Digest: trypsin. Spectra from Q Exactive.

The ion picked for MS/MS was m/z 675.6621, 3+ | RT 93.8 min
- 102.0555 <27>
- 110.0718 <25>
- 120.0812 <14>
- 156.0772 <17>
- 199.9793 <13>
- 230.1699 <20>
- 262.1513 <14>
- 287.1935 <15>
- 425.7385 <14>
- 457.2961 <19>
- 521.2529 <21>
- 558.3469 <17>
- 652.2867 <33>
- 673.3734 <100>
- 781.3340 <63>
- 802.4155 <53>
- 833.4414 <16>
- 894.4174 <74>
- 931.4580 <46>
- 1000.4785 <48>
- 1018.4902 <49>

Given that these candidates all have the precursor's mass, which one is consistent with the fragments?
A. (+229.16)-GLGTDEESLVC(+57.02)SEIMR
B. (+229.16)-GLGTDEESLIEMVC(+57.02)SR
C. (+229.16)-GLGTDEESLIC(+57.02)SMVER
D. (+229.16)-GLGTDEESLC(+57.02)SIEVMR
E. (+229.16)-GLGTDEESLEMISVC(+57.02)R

Answer: B

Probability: 0.99
Identified fragments:
b5: 673.3734
y7: 894.4174
y6: 781.3340
b6: 802.4155
b8: 1018.4902
b8-H2O: 1000.4785
b7: 931.4580
y5: 652.2867
imm(E): 102.0555
y4: 521.2529
whole tag: 230.1699
b3: 457.2961
b4: 558.3469
b1: 287.1935
y2: 262.1513